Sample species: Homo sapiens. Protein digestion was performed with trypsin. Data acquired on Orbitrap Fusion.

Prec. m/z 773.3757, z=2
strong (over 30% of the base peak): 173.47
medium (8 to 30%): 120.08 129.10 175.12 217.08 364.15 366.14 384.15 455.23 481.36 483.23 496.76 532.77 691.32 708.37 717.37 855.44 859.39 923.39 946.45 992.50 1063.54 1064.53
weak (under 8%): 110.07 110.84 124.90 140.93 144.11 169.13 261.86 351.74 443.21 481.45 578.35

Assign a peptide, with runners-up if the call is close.
[Gln->pyro-Glu]-QNTGVAHFEYQIR
Est. probability: 0.99

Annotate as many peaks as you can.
[(110.07, "Imm-H"), (120.08, "Imm-F"), (175.12, "y1"), (366.14, "b4-H2O"), (384.15, "b4"), (455.23, "a5"), (483.23, "b5"), (496.76, "y7++"), (691.32, "b7"), (708.37, "y5"), (855.44, "y6"), (992.50, "y7"), (1063.54, "y8")]

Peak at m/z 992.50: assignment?
Ion y7 is the peak at m/z 992.50: the last 7 residues (HFEYQIR), charge 1+.

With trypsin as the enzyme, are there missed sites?
There are none.

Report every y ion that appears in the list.
y1, y5, y6, y7 and y8.